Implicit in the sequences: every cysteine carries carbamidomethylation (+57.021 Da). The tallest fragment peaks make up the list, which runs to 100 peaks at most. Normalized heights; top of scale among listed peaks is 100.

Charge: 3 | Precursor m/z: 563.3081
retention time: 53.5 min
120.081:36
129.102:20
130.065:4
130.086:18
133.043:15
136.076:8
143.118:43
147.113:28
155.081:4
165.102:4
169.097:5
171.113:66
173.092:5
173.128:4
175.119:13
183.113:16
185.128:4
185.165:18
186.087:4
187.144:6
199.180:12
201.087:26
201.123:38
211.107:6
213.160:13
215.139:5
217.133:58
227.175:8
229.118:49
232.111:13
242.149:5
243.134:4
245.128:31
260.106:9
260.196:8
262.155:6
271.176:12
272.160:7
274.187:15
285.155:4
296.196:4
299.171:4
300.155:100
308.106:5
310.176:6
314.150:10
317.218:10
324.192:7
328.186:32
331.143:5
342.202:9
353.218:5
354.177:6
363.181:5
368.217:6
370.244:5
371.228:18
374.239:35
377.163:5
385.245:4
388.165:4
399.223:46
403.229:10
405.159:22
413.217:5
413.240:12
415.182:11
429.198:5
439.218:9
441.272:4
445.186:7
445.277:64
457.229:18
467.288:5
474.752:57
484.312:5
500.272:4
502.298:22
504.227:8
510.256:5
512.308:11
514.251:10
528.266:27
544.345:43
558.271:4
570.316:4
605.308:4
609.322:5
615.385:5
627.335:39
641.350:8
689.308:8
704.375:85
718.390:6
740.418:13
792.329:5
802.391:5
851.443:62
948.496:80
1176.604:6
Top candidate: VAEVIDIPFCVAGGIK
Match probability: 99%
Formula: C77H126N18O22S | Precursor error: +0.6 ppm | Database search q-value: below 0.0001 | Protein: Imidazole glycerol phosphate synthase subunit HisF (hisF, B6EJ93) | Protein positions: 69-84 | Protein's organism: Aliivibrio salmonicida | Measured neutral mass: 1686.902 Da | Order taken from the database: V1-A2
Fragment assignments: {"b3+": 300.155, "y7+": 704.375, "y9+": 948.496, "b2+": 171.113, "y5+": 445.277, "y8+": 851.443, "internal PF-CO": 217.133, "y9++": 474.752, "internal EV": 229.118, "b4+": 399.223, "y6+": 544.345, "a2+": 143.118, "b6+": 627.335, "internal EV-CO": 201.123, "immonium F": 120.081, "y4+": 374.239, "internal VID": 328.186, "internal PF": 245.128, "y1+": 147.113, "internal AE": 201.087, "internal PFC": 405.159, "y1-H2O+": 129.102, "y1-NH3+": 130.086, "a4+": 371.228, "internal EVID": 457.229, "internal VI-CO": 185.165, "immonium C(cam)": 133.043, "internal CV-CO": 232.111, "internal VI": 213.160, "b7+": 740.418, "internal AEVI": 413.240, "b5+": 512.308, "y3+": 317.218, "internal CV": 260.106, "internal EVI": 342.202, "y2+": 260.196, "internal PFCV": 504.227, "a3+": 272.160, "internal EVI-H2O": 324.192, "internal EV-H2O": 211.107, "y11+": 1176.604, "internal FC": 308.106, "a5+": 484.312, "b6-H2O+": 609.322, "internal CVA": 331.143, "internal AE-CO": 173.092, "internal VAGG": 285.155, "internal AGGI": 299.171, "internal AGG": 186.087, "internal VIDI": 441.272, "internal CVAG": 388.165}

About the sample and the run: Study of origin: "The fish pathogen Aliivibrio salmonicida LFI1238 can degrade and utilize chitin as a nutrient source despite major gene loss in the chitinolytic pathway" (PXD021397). Organism of origin: Aliivibrio salmonicida LFI1238. Sample details: strain: LFI1238; medium: minimal medium with 1% beta-chitin as sole carbon source; time: mid-exponential phase. The proteins had been digested by trypsin. Fragmentation by HCD; spectra measured on Q Exactive.